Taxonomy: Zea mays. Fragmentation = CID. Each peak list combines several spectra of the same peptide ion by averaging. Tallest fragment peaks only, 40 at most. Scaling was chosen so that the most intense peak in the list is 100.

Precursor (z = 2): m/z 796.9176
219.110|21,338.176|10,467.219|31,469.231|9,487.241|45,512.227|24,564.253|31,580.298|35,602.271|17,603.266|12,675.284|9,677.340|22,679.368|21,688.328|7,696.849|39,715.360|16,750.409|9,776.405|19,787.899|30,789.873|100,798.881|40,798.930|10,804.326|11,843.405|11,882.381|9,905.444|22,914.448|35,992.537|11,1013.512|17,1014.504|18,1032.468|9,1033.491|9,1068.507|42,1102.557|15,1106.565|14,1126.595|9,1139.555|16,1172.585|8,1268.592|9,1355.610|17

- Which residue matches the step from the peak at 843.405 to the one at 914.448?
  Gap: 71.043 | Match: alanine (A) | Residue mass: 71.037

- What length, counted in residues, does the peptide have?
  The peptide is 14 residues long.

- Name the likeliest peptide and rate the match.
  SIHELVAQIDPNEK
Confidence: high, 99%
Other contenders: nothing close

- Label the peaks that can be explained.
  338.176 b3, 467.219 b4, 469.231 y4-H2O, 487.241 y4, 580.298 b5, 602.271 y5, 603.266 y5 isotope, 679.368 b6, 688.328 y12-NH3++, 696.849 y12++, 715.360 y6, 750.409 b7, 787.899 parent-H2O++, 843.405 y7, 914.448 y8, 1013.512 y9, 1014.504 y9 isotope, 1106.565 b10, 1126.595 y10

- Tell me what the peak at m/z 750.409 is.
  The peak at m/z 750.409 is the ion b7, which here means the first 7 residues (SIHELVA), charge 1+.